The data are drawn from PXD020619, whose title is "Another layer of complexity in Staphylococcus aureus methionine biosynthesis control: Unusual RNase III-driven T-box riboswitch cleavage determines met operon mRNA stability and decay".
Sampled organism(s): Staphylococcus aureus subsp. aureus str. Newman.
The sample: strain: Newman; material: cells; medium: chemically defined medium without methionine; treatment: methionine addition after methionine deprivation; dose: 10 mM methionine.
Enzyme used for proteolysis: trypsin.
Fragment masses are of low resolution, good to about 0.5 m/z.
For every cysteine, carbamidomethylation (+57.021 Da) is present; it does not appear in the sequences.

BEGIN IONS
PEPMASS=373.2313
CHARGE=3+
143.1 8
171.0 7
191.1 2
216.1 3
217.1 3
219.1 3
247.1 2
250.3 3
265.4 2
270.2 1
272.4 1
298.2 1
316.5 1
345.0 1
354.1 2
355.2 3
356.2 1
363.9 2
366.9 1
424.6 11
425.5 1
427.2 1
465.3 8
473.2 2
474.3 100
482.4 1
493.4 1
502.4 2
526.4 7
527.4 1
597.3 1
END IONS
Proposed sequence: GLVDK(+8.01)DTLIK(+8.01)
Posterior probability: 99%
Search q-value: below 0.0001; Residues whose order the peaks leave open: G1-L2, D4-K10
Peak identities: 143.1 [a2], 171.0 [b2], 250.3 [y2-H2O], 424.6 [y7^2], 465.3 [y4-NH3 or y8-H2O^2], 474.3 [y8^2]